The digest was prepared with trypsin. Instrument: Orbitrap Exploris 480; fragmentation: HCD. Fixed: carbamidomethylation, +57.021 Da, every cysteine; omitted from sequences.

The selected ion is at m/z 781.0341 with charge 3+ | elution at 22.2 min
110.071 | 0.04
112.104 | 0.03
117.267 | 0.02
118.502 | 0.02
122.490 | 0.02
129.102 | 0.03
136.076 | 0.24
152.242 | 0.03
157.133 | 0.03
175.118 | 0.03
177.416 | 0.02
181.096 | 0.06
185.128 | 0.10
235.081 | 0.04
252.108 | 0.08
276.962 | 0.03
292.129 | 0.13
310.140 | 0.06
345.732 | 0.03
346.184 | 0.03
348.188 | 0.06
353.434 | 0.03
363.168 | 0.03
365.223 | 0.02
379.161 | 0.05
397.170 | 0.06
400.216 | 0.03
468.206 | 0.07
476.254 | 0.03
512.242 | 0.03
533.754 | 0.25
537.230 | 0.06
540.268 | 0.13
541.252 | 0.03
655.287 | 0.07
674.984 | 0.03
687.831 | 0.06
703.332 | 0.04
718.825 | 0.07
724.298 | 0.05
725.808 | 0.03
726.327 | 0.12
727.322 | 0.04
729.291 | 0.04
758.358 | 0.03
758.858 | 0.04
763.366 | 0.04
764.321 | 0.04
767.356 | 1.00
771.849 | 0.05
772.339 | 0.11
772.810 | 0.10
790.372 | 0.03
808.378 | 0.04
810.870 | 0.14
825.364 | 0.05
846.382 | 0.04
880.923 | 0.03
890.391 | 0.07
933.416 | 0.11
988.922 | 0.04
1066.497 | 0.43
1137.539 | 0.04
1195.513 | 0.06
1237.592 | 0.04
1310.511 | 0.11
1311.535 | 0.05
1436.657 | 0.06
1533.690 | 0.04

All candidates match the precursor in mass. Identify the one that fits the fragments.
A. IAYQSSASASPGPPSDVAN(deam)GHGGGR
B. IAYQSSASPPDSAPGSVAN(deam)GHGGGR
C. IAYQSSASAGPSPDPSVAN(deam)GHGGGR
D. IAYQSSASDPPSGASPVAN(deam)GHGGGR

Chosen: B (IAYQSSASPPDSAPGSVAN(deam)GHGGGR).

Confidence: 98%
Peak identities:
y(17)²⁺	767.356
y(12)	1066.497
y(12)²⁺	533.754
Y immonium	136.076
y(18)²⁺	810.870
y(6)	540.268
internal YQ	292.129
y(8)	726.327
y(21)²⁺	933.416
b(2)	185.128
internal GHG	252.108
y(7)	655.287
y(16)²⁺	718.825
internal PPDSA	468.206
y(16)	1436.657
internal SPPD	397.170
b(3)	348.188
internal PPD	310.140
internal YQS	379.161
H immonium	110.071
b(7)-H2O	703.332
y(17)-NH3²⁺	758.858
y(17)	1533.690
b(8)	808.378
y(22)-NH3²⁺	988.922
y(13)	1137.539
y(19)²⁺	846.382
y(17)-H2O²⁺	758.358
internal AYQ	363.168
b(8)-H2O	790.372
a(2)	157.133
y(4)	346.184
b(4)	476.254
y(1)	175.118